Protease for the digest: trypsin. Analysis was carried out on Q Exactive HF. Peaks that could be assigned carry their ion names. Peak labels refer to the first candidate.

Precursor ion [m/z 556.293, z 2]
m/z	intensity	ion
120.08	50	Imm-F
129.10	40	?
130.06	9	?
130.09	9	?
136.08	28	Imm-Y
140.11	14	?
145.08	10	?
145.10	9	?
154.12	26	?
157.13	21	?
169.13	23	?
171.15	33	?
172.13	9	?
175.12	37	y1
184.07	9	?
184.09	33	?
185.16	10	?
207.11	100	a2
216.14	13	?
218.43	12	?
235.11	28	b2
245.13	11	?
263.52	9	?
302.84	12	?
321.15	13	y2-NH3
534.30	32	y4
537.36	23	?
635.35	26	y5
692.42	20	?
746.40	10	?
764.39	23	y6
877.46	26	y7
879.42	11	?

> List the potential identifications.
SFLETPVYR
Est. probability: 99%
Not ruled out: none

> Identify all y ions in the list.
y1, y4, y5, y6 and y7.